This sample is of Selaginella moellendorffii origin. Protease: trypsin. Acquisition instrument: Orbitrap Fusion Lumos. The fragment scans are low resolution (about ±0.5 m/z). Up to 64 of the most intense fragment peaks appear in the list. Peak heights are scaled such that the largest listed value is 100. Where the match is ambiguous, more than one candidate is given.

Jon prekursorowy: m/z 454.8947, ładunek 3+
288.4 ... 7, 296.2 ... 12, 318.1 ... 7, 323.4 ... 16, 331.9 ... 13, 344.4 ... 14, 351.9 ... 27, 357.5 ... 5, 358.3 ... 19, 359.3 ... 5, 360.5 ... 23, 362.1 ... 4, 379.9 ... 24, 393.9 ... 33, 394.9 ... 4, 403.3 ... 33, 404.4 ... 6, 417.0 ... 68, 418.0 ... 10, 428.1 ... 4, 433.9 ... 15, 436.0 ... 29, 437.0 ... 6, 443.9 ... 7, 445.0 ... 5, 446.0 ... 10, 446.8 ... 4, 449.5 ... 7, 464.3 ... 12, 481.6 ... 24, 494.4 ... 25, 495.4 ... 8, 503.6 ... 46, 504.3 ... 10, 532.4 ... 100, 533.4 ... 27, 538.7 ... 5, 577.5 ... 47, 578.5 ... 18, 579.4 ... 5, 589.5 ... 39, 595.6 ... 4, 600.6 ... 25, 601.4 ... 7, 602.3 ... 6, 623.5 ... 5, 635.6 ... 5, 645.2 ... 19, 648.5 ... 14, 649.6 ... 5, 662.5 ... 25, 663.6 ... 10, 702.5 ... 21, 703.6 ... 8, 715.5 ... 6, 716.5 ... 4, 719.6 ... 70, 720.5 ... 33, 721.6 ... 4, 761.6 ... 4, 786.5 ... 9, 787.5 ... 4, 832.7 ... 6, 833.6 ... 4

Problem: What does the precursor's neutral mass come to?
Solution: From (m/z − 1.00728) × 3 we get 1361.662 Da.

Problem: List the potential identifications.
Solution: YGHPM[Oxidation]IAIMWK
Reliability: 0.95

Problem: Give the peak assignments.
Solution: 464.3 (y3), 577.5 (y4), 648.5 (y5), 761.6 (y6), 503.6 (y8(2+)), 600.6 (y10(2+)), 715.5 (b6), 786.5 (b7), 393.9 (b7(2+)), 358.3 (b6(2+) or b3), 578.5 (y4+i), 649.6 (y5+i), 787.5 (b7+i)

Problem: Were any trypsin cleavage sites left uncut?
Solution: Count: 0.

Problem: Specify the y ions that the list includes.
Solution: y3, y4, y5, y6, y8 and y10.

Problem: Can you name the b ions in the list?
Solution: b6 and b7.